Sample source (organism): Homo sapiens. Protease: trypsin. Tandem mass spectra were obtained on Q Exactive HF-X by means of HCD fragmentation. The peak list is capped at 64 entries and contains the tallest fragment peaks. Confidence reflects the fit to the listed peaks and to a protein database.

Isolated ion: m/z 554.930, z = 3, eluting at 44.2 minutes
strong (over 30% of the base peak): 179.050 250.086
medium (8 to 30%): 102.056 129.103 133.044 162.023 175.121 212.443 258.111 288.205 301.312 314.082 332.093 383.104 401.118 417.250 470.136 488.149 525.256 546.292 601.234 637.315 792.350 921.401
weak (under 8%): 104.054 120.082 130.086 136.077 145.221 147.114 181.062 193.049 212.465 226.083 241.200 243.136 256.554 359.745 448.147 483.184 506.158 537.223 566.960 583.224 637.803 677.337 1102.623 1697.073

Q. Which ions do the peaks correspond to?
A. 175.12 is y1 +R, 288.21 is y2 +I, 417.25 is y3 +E, 546.29 is y4 +E, 677.34 is y5 +M, 792.35 is y6 +D, 921.40 is y7 +E, 525.26 is y8++ +K, 637.32 is y10-NH3++, 226.08 is b2-H2O, 483.18 is b4-H2O, 102.06 is a1, 104.05 is imm(M)

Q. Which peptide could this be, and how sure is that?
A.
  ENEQIKEDMEEIR (99%)

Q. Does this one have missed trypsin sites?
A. The count is 1, after K6.

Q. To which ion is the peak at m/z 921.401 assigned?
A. You are looking at y7 at m/z 921.401, which corresponds to the last 7 residues (EDMEEIR), charge 1+.

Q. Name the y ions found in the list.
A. y1, y2, y3, y4, y5, y6, y7 and y8.

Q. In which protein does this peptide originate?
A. Olfactomedin-like protein 2B (OLFML2B, Q68BL8), residues 191 to 203.